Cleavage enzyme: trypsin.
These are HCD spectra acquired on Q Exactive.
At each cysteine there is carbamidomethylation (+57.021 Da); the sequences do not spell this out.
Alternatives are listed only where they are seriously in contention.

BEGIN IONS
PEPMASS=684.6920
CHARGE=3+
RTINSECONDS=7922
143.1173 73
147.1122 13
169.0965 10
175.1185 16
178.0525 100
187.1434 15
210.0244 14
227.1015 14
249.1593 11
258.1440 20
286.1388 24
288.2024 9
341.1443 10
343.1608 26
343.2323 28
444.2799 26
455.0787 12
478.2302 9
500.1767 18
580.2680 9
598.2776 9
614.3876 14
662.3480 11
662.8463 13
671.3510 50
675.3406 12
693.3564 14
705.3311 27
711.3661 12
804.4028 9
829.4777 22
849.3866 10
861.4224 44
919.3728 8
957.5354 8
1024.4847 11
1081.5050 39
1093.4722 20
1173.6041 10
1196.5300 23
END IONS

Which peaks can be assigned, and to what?
y1 at 147.1122, y3 at 343.2323, y4 at 444.2799, y6 at 614.3876, y8 at 829.4777, y9 at 957.5354, y11 at 1173.6041, y13 2+ at 671.3510, b4 at 341.1443, b7 at 598.2776, b8 at 711.3661, y13-H2O 2+ at 662.3480, y13-NH3 2+ at 662.8463, b7-H2O at 580.2680, b8-H2O at 693.3564, internal-SVA at 258.1440

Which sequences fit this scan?
1) GGPESVALPASEQSQAVTPVK (confidence 0.99)